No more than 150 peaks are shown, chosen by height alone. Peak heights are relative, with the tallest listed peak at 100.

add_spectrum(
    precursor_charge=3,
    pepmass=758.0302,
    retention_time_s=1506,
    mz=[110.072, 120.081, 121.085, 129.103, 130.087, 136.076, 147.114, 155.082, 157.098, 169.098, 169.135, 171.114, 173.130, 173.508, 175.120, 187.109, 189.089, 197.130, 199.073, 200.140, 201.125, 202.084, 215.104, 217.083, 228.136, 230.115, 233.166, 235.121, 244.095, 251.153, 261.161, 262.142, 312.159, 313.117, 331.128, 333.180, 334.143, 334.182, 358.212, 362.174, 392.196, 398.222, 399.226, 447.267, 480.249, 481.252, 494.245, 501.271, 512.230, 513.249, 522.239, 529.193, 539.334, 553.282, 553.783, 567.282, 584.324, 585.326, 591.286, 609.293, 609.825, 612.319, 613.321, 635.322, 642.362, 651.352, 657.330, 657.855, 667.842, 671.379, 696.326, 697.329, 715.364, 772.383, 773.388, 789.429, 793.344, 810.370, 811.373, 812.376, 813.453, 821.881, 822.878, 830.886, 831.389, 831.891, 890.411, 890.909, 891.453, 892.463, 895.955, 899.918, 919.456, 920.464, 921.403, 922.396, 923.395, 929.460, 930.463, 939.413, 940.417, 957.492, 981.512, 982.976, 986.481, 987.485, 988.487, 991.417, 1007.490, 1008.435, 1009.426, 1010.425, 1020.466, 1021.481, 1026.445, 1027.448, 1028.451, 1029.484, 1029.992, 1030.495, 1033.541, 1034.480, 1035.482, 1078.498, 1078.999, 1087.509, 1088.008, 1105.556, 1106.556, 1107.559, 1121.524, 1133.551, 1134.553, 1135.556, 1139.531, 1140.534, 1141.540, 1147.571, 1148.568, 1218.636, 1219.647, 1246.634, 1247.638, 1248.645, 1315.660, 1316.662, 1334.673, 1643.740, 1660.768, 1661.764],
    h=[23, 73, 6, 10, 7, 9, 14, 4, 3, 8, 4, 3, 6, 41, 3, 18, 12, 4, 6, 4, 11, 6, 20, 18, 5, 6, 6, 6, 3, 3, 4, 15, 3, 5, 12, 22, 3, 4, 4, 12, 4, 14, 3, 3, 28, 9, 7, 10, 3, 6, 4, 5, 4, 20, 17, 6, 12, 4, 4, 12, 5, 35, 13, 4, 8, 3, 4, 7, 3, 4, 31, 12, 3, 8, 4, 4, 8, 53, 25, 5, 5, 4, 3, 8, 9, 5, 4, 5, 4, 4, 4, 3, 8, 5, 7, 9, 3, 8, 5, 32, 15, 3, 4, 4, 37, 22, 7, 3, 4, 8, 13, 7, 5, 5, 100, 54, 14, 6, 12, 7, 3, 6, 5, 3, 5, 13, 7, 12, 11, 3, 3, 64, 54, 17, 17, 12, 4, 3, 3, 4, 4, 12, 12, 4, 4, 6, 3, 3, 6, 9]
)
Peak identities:
- 147.114: y1 +K
- 262.142: y2 +D
- 333.180: y3 +A
- 480.249: y4 +F
- 609.293: y5 +E
- 696.326: y6 +S
- 810.370: y7 +N
- 939.413: y8 +E
- 1026.445: y9 +S
- 1139.531: y10 +L
- 1660.768: y15
- 830.886: y15^2+
- 1029.484: y18^2+ +FIH
- 215.104: b2 +VD
- 362.174: b3 +F
- 612.319: b5 +IH
- 929.460: b8 +PGY
- 986.481: b9 +G
- 1133.551: b10 +F
- 567.282: b10^2+
- 1246.634: b11 +L
- 129.103: y1-H2O
- 130.087: y1-NH3
- 591.286: y5-H2O
- 793.344: y7-NH3
- 921.403: y8-H2O
- 1008.435: y9-H2O
- 1009.426: y9-NH3
- 1121.524: y10-H2O
- 1643.740: y15-NH3
- 821.881: y15-H2O^2+
- 890.411: y16-H2O^2+
- 1078.498: y19-NH3^2+
- 1315.660: b12-H2O
- 187.109: a2
- 584.324: a5
- 1105.556: a10
- 1218.636: a11
- 155.082: int PG
- 173.130: int LS-CO
- 189.089: int SE-CO
- 199.073: int SE-H2O
- 201.125: int LS
- 202.084: int NS
- 217.083: int SE
- 233.166: int FI-CO
- 235.121: int HP
- 244.095: int EN
- 251.153: int IH
- 261.161: int FI
- 313.117: int SEN-H2O
- 331.128: int SEN
- 334.143: int FAD
- 398.222: int FIH
- 481.252: int YGFL
- 513.249: int DFIH
- 522.239: int PGYGF
- 635.322: int PGYGFL
- 110.072: imm. H
- 120.081: imm. F
- 136.076: imm. Y
- 121.085: imm. F isotope
- 334.182: y3 isotope
- 399.226: int FIH isotope
- 585.326: a5 isotope
- 613.321: b5 isotope
- 697.329: y6 isotope
- 811.373: y7 isotope
- 812.376: y7 2nd isotope
- 831.389: y15^2+ isotope
- 831.891: y15^2+ 2nd isotope
- 890.909: y16-H2O^2+ isotope
- 930.463: b8 isotope
- 940.417: y8 isotope
- 987.485: b9 isotope
- 988.487: b9 2nd isotope
- 1010.425: y9-NH3 isotope
- 1027.448: y9 isotope
- 1028.451: y9 2nd isotope
- 1029.992: y18^2+ isotope
- 1030.495: y18^2+ 2nd isotope
- 1078.999: y19-NH3^2+ isotope
- 1106.556: a10 isotope
- 1107.559: a10 2nd isotope
- 1134.553: b10 isotope
- 1135.556: b10 2nd isotope
- 1140.534: y10 isotope
- 1141.540: y10 2nd isotope
- 1219.647: a11 isotope
- 1247.638: b11 isotope
- 1248.645: b11 2nd isotope
- 1316.662: b12-H2O isotope
- 1661.764: y15 isotope
Candidate: VDFIHPGYGFLSENSEFADK (very strong)
PTMs: none; Monoisotopic mass: 2271.0484 Da; Share of listed intensity explained: 79%; Bond coverage: 15 of 19

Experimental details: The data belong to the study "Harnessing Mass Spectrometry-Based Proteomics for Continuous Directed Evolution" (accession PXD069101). Sampled organism(s): Saccharomyces cerevisiae. Yeast OrthoRep populations carrying the Arabidopsis methionine synthases AtMS1 or AtMS2 were continuously evolved under rising selenomethionine in methionine-free medium. Label-free untargeted proteomics compared evolved with unevolved (starter) populations of each enzyme to assess target enzyme abundance and host methionine metabolic adaptation. Conditions of this sample: method: nano C18 LC, Orbitrap Fusion DDA, label-free. Digested with trypsin. Tandem mass spectra were obtained by HCD.